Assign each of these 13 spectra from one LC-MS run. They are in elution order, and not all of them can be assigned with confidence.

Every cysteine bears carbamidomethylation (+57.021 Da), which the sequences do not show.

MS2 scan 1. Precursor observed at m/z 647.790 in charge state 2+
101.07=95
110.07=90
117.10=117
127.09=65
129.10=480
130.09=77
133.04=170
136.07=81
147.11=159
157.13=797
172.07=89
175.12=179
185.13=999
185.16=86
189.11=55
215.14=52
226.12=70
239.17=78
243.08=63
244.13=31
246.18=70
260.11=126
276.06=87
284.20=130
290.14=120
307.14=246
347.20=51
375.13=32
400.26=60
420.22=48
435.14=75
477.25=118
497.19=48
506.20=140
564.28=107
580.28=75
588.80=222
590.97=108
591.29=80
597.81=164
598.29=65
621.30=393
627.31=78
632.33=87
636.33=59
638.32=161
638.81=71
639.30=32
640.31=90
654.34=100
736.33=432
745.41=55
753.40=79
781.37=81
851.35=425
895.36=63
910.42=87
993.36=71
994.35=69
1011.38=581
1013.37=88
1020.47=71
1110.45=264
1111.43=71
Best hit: ALVCDN[+0.9840]GSGLCK
Confidence in the match: 99%
Close rivals: none close
PTMs: deamidation on N6; Bonds covered: 10 of 11
Labelled peaks:
* 129.10 = y1-H2O
* 130.09 = y1-NH3
* 133.04 = C(cam) immonium
* 147.11 = y1
* 157.13 = a2
* 185.13 = b2
* 260.11 = int VC
* 276.06 = int CD
* 284.20 = b3
* 307.14 = y2
* 375.13 = int VCD
* 420.22 = y3
* 477.25 = y4
* 497.19 = y9-H2O++
* 506.20 = y9++
* 564.28 = y5
* 621.30 = y6
* 736.33 = y7
* 851.35 = y8
* 1011.38 = y9
* 1110.45 = y10

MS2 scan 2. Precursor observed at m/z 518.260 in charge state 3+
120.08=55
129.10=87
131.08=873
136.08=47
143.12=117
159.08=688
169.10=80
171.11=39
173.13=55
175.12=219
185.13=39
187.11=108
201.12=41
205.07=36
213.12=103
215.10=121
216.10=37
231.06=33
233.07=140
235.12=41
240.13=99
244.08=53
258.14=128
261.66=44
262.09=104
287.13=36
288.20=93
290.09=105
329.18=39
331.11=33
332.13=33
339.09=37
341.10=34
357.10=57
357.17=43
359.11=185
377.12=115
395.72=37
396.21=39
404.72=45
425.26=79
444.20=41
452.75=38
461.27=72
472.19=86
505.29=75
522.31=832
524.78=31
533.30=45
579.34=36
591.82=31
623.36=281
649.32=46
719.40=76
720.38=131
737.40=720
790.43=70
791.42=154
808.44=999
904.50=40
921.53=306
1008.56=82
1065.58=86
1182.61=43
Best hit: SAVDN[+0.9840]GSLANTPHLR
Confidence in the match: 98%
Close rivals: none close
PTMs: deamidation on N5; Bonds covered: 12 of 14
Labelled peaks:
* 131.08 = a2
* 143.12 = int AV-CO
* 159.08 = b2
* 171.11 = int AV
* 173.13 = int SL-CO
* 175.12 = y1
* 185.13 = int LA
* 187.11 = int VD-CO
* 201.12 = int SL
* 215.10 = int VD
* 216.10 = int NT
* 231.06 = int DN[+0.9840]
* 235.12 = int PH
* 240.13 = b3-H2O
* 258.14 = b3
* 261.66 = y4++
* 287.13 = int ANT
* 288.20 = y2
* 395.72 = y7-H2O++
* 396.21 = y7-NH3++
* 404.72 = y7++
* 425.26 = y3
* 452.75 = y8-NH3++
* 461.27 = y8++
* 505.29 = y4-NH3
* 522.31 = y4
* 524.78 = y10-NH3++
* 623.36 = y5
* 719.40 = y6-H2O
* 720.38 = y6-NH3
* 737.40 = y6
* 790.43 = y7-H2O
* 791.42 = y7-NH3
* 808.44 = y7
* 904.50 = y8-NH3
* 921.53 = y8
* 1008.56 = y9
* 1065.58 = y10

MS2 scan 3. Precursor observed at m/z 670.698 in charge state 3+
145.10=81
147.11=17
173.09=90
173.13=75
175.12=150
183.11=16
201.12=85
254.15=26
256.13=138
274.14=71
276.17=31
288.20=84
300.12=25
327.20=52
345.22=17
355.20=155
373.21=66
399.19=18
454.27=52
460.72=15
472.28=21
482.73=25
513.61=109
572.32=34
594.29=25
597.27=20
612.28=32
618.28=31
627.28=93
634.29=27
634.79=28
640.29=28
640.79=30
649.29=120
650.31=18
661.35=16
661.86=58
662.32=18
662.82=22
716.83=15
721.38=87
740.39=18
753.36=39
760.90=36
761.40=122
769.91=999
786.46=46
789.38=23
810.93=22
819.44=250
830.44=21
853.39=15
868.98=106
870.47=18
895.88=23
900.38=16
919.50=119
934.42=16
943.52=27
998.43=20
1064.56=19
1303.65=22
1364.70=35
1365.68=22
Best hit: TATVVPPSGREEPCLLKR
Confidence in the match: 90%
Close rivals: none close
PTMs: only the fixed ones; Bonds covered: 8 of 17
Labelled peaks:
* 145.10 = a2
* 173.09 = b2
* 173.13 = int TV-CO
* 175.12 = y1
* 201.12 = int TV
* 256.13 = b3-H2O
* 274.14 = b3
* 355.20 = b4-H2O
* 373.21 = b4
* 454.27 = b5-H2O
* 472.28 = b5
* 661.35 = b13++
* 721.38 = y12++
* 760.90 = y13-H2O++
* 761.40 = y13-NH3++
* 769.91 = y13++
* 786.46 = y6
* 789.38 = b15-NH3++
* 810.93 = y14-NH3++
* 819.44 = y14++
* 868.98 = y15++
* 919.50 = y16++

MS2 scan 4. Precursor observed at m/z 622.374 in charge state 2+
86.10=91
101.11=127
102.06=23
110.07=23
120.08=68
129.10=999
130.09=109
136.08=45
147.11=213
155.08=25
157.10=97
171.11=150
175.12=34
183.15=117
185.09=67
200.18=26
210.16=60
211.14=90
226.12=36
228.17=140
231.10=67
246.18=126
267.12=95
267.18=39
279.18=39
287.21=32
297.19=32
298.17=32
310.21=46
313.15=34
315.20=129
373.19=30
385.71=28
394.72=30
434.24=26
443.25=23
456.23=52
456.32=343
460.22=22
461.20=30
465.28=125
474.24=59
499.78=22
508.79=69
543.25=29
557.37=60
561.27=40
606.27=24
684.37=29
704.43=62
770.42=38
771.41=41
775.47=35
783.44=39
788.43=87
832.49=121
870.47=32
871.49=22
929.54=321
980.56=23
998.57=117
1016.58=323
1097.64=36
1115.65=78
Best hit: KVSPGAFTPLVK
Confidence in the match: 99%
Close rivals: none close
PTMs: none; Bonds covered: 11 of 11
Labelled peaks:
* 86.10 = L/I immonium
* 101.11 = a1
* 120.08 = F immonium
* 129.10 = y1-H2O
* 130.09 = y1-NH3
* 147.11 = y1
* 155.08 = int PG
* 157.10 = int SP-CO
* 185.09 = int SP
* 200.18 = a2
* 210.16 = b2-H2O
* 211.14 = b2-NH3
* 226.12 = int PGA
* 228.17 = b2
* 246.18 = y2
* 287.21 = a3
* 297.19 = b3-H2O
* 298.17 = b3-NH3
* 310.21 = int PLV
* 313.15 = int SPGA
* 315.20 = b3
* 373.19 = int PGAF
* 385.71 = b8-H2O++
* 394.72 = b8++
* 434.24 = b9-H2O++
* 443.25 = b9++
* 456.32 = y4
* 465.28 = y9++
* 474.24 = int PGAFT
* 499.78 = b10++
* 508.79 = y10++
* 557.37 = y5
* 704.43 = y6
* 770.42 = b8-H2O
* 771.41 = b8-NH3
* 775.47 = y7
* 788.43 = b8
* 832.49 = y8
* 929.54 = y9
* 980.56 = b10-H2O
* 998.57 = b10
* 1016.58 = y10
* 1097.64 = b11
* 1115.65 = y11

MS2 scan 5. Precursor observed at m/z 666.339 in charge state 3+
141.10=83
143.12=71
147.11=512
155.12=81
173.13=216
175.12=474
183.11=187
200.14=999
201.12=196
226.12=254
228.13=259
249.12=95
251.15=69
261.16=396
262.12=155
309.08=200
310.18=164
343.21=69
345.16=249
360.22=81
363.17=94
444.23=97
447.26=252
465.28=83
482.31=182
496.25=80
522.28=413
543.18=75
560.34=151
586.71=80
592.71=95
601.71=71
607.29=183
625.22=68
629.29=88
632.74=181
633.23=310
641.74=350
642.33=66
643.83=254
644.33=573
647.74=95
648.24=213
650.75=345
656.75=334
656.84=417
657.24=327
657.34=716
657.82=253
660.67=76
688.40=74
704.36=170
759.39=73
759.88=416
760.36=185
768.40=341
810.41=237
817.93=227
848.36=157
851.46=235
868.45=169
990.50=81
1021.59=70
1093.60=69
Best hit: GGFTVQNEANKYQISVNK
Confidence in the match: 99%
Close rivals: none close
PTMs: none; Bonds covered: 12 of 17
Labelled peaks:
* 147.11 = y1
* 261.16 = y2
* 262.12 = b3
* 345.16 = b4-H2O
* 360.22 = y3
* 363.17 = b4
* 444.23 = b5-H2O
* 447.26 = y4
* 560.34 = y5
* 660.67 = precursor-NH3+++
* 688.40 = y6
* 704.36 = y12++
* 759.39 = y13-H2O++
* 759.88 = y13-NH3++
* 768.40 = y13++
* 817.93 = y14++
* 851.46 = y7
* 868.45 = y15++
* 1093.60 = y9

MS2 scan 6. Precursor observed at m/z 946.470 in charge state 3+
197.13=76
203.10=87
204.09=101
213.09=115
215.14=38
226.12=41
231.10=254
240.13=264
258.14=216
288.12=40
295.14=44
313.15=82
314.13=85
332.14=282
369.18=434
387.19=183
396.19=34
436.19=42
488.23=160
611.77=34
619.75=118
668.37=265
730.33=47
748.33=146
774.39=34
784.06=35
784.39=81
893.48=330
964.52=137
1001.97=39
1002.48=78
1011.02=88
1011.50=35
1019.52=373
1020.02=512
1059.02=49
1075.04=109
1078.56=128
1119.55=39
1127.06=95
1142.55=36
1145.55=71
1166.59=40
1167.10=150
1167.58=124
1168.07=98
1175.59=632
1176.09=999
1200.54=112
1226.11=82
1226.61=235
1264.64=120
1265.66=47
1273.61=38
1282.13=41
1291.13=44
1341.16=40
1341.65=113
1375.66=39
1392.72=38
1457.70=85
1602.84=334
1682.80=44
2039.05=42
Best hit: [+43.0058]-ITETPSQPNSHPIQWNAPQPSHISK
Confidence in the match: 99%
Close rivals: none close
PTMs: carbamylation on the N-terminus; Bonds covered: 13 of 24
Labelled peaks:
* 203.10 = int TE-CO
* 213.09 = int TE-H2O
* 226.12 = int QP
* 231.10 = int TE
* 240.13 = b2-H2O
* 258.14 = b2
* 295.14 = int PSQ-H2O
* 313.15 = int PSQ
* 314.13 = int TET-H2O
* 332.14 = int TET
* 369.18 = b3-H2O
* 387.19 = b3
* 436.19 = int PNSH
* 488.23 = b4
* 668.37 = y6
* 893.48 = y8
* 964.52 = y9
* 1011.02 = y18-NH3++
* 1019.52 = y18++
* 1020.02 = y18++ 13C
* 1075.04 = y19-NH3++
* 1078.56 = y10
* 1127.06 = y20++
* 1166.59 = y21-H2O++
* 1175.59 = y21++
* 1176.09 = y21++ 13C
* 1226.11 = y22++
* 1226.61 = y22++ 13C
* 1264.64 = y11
* 1282.13 = y23-NH3++
* 1341.16 = y24++
* 1341.65 = y24++ 13C
* 1375.66 = y12-NH3
* 1392.72 = y12
* 1602.84 = y14

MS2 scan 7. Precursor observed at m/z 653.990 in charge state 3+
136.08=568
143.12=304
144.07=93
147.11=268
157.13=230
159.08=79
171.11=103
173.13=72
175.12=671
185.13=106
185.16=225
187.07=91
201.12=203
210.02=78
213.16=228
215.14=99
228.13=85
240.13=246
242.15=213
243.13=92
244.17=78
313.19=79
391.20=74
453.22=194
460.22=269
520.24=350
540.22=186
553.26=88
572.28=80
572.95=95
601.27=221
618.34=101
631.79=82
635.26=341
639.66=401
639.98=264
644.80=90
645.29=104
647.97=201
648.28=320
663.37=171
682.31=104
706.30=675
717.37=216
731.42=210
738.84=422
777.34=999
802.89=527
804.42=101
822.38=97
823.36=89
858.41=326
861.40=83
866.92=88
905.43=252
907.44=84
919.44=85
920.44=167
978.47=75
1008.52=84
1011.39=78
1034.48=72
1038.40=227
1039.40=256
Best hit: [+43.0058]-ALQKLEEAEKAADESER
Confidence in the match: 99%
Close rivals: none close
PTMs: carbamylation on the N-terminus; Bonds covered: 13 of 16
Labelled peaks:
* 159.08 = int AD-CO
* 175.12 = y1
* 187.07 = int AD
* 215.14 = int LE-CO
* 228.13 = b2
* 242.15 = int LQ
* 243.13 = int LE
* 391.20 = y3
* 453.22 = y8++
* 520.24 = y4
* 553.26 = y10++
* 635.26 = y5
* 682.31 = y12++
* 706.30 = y6
* 738.84 = y13++
* 777.34 = y7
* 802.89 = y14++
* 858.41 = y15-NH3++
* 866.92 = y15++
* 905.43 = y8
* 1034.48 = y9

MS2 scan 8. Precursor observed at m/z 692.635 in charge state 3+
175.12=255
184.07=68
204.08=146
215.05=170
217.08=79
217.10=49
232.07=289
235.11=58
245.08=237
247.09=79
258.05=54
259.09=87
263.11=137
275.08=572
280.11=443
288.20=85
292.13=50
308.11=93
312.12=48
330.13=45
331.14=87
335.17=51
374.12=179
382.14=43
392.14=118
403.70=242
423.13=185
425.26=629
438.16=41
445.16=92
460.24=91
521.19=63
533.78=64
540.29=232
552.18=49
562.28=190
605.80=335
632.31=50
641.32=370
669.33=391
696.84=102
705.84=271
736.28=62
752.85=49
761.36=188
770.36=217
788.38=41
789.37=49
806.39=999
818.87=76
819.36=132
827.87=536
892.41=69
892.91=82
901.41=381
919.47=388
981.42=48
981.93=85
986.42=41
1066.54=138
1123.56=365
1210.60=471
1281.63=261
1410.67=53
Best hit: [+43.0058]-ACFDEEASGFIHEDHLR
Confidence in the match: 99%
Close rivals: none close
PTMs: carbamylation on the N-terminus; Bonds covered: 16 of 16
Labelled peaks:
* 175.12 = y1
* 245.08 = int DE
* 247.09 = a2
* 259.09 = int EE
* 275.08 = b2
* 280.11 = int CF-CO
* 288.20 = y2
* 292.13 = int SGF
* 308.11 = int CF
* 312.12 = int EEA-H2O
* 330.13 = int EEA
* 335.17 = y5++
* 374.12 = int DEE
* 382.14 = int HED
* 392.14 = int FDE
* 403.70 = y6++
* 423.13 = int CFD
* 425.26 = y3
* 445.16 = int DEEA
* 460.24 = y7++
* 521.19 = int FDEE
* 533.78 = y8++
* 540.29 = y4
* 552.18 = int CFDE
* 562.28 = y9++
* 605.80 = y10++
* 632.31 = y11-H2O++
* 641.32 = y11++
* 669.33 = y5
* 696.84 = y12-H2O++
* 705.84 = y12++
* 761.36 = y13-H2O++
* 770.36 = y13++
* 788.38 = y6-H2O
* 806.39 = y6
* 818.87 = y14-H2O++
* 819.36 = y14-NH3++
* 827.87 = y14++
* 892.41 = y15-H2O++
* 892.91 = y15-H2O++ 13C
* 901.41 = y15++
* 919.47 = y7
* 981.42 = y16++
* 981.93 = y16++ 13C
* 1066.54 = y8
* 1123.56 = y9
* 1210.60 = y10
* 1281.63 = y11
* 1410.67 = y12

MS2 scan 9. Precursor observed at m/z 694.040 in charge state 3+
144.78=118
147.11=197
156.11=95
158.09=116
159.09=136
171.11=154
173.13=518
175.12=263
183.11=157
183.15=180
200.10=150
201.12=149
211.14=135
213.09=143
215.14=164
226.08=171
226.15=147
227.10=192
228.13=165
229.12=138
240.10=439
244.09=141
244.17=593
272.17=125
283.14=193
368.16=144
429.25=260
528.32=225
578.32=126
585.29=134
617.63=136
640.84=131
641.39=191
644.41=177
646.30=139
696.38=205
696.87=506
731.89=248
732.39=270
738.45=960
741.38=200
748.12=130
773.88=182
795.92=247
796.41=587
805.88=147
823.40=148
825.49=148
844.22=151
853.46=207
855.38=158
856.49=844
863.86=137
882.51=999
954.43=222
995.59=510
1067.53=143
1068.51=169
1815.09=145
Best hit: ENEEGKWVLIGSPLVGQPK
Confidence in the match: 99%
Close rivals: none close
PTMs: none; Bonds covered: 10 of 18
Labelled peaks:
* 147.11 = y1
* 159.09 = W immonium
* 226.08 = b2-H2O
* 226.15 = y2-H2O
* 244.09 = b2
* 244.17 = y2
* 283.14 = int GQP
* 429.25 = y4
* 528.32 = y5
* 641.39 = y6
* 738.45 = y7
* 825.49 = y8
* 882.51 = y9
* 954.43 = b8-H2O
* 995.59 = y10
* 1067.53 = b9-H2O
* 1068.51 = b9-NH3

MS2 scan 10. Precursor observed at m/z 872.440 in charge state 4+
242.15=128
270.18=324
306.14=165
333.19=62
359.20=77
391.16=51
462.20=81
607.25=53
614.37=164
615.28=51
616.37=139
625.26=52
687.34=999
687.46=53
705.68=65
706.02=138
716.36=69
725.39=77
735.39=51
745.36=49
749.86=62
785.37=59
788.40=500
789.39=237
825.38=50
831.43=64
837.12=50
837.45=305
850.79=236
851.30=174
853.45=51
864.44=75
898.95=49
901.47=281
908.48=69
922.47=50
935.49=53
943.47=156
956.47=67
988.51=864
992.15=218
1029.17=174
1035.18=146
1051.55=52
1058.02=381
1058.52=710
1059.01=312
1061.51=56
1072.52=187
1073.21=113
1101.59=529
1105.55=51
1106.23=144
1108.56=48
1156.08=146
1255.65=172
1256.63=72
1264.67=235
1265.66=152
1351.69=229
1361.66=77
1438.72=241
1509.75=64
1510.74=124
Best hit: AKAGVETTTPSKQSNN[+0.9840]KYAASSYLSLTPEQWK
Confidence in the match: 35%
Close rivals: AKAGVETTTPSKQSN[+0.9840]NKYAASSYLSLTPEQWK (confidence 30%); AKAGVETTTPSKQ[+0.9840]SNNKYAASSYLSLTPEQWK (confidence 20%)
The doubt is over which residue is modified.
Labelled peaks (first sequence):
* 306.14 = int YAA
* 333.19 = y2
* 687.34 = y5
* 788.40 = y6
* 901.47 = y7
* 988.51 = y8
* 1101.59 = y9
* 1264.67 = y10
* 1351.69 = y11
* 1438.72 = y12
* 1509.75 = y13

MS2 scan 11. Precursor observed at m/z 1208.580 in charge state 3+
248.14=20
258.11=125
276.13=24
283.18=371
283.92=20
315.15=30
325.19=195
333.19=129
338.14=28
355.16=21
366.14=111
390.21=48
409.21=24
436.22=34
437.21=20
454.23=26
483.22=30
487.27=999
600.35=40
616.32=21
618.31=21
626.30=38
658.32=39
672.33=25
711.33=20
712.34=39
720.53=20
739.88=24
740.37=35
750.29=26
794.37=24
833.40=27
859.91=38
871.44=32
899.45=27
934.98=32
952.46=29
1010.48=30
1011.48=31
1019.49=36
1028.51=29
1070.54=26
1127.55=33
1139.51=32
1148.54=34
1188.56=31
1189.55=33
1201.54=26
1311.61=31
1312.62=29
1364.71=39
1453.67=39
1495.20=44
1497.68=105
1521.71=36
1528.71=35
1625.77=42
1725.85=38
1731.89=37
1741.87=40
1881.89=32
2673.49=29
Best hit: QEPVQFGEIGGHTQINYVQWYECGTTIPGKW as its M+1 isotope
Confidence in the match: 80%
Close rivals: QEPVQFGEIGGHTQIN[+0.9840]YVQWYECGTTIPGKW (confidence 5%)
Labelled peaks (first sequence):
* 248.14 = int QF-CO
* 258.11 = b2
* 276.13 = int QF
* 283.18 = int PGK
* 315.15 = int QW
* 325.19 = int PVQ
* 333.19 = y2
* 338.14 = b3-NH3
* 355.16 = b3
* 390.21 = y3
* 436.22 = b4-H2O
* 437.21 = b4-NH3
* 454.23 = b4
* 487.27 = y4
* 600.35 = y5
* 658.32 = int PVQFGE
* 712.34 = b6-NH3
* 859.91 = b16-NH3++
* 1011.48 = b9-NH3
* 1019.49 = y9
* 1028.51 = b9
* 1148.54 = y10
* 1311.61 = y11
* 1497.68 = y12
* 1881.89 = b17-NH3

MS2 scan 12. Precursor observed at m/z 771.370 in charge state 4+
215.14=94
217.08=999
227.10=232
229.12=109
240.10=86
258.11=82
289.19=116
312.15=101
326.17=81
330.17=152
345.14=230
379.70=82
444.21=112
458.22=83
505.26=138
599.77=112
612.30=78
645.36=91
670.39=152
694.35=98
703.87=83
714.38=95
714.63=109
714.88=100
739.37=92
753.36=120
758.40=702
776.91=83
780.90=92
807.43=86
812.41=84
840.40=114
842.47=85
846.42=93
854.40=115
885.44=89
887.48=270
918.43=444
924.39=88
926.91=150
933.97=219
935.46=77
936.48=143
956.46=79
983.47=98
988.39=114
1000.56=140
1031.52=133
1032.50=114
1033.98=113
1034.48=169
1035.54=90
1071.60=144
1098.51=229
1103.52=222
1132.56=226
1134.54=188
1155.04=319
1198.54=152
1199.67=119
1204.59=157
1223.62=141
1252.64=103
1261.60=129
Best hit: SELSEQVLETLHDAMHETLCPGVTDAAK as its M+1 isotope
Confidence in the match: 90%
Close rivals: none close
PTMs: only the fixed ones; Bonds covered: 15 of 27
Labelled peaks:
* 215.14 = int TL
* 217.08 = b2
* 240.10 = int EQ-H2O
* 258.11 = int EQ
* 289.19 = y3
* 312.15 = b3-H2O
* 330.17 = b3
* 345.14 = int SEQ
* 379.70 = y8++
* 444.21 = int SEQV
* 458.22 = int LSEQ
* 505.26 = y5
* 758.40 = y8
* 918.43 = y9
* 926.91 = y17++
* 983.47 = y18++
* 1031.52 = y10
* 1033.98 = y19++
* 1034.48 = y19++ 13C
* 1098.51 = y20++
* 1132.56 = y11
* 1155.04 = y21++
* 1204.59 = y22++
* 1261.60 = y12

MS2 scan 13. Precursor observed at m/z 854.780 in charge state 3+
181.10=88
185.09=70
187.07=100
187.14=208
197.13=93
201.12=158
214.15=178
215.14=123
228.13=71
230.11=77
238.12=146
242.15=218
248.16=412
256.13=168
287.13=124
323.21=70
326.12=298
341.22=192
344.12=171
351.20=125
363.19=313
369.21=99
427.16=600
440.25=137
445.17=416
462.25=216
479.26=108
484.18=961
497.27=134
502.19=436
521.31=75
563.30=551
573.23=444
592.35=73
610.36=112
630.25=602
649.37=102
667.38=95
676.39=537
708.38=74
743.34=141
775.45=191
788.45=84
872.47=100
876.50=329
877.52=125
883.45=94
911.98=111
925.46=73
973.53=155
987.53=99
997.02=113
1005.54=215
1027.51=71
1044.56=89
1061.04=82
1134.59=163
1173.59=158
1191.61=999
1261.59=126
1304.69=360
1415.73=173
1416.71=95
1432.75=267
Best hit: [+42.0106]-GGHGLGAGIGPTIQIGEETVITVDTK
Confidence in the match: 90%
Close rivals: none close
PTMs: acetylation on the N-terminus; Bonds covered: 13 of 25
Labelled peaks:
* 228.13 = int GLG
* 238.12 = int GPT-H2O
* 242.15 = int LGA
* 248.16 = y2
* 256.13 = int GPT
* 363.19 = y3
* 369.21 = int IGPT
* 440.25 = int PTIQ
* 462.25 = y4
* 563.30 = y5
* 676.39 = y6
* 775.45 = y7
* 872.47 = y16++
* 876.50 = y8
* 987.53 = y9-H2O
* 1005.54 = y9
* 1134.59 = y10
* 1173.59 = y11-H2O
* 1191.61 = y11
* 1304.69 = y12
* 1415.73 = y13-NH3
* 1432.75 = y13

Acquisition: Organism: Homo sapiens. Recorded for this sample: material: saphenous vein tissue; clinical group: normal saphenous vein; extract: 4 M guanidine hydrochloride extract. Acquired with HCD fragmentation.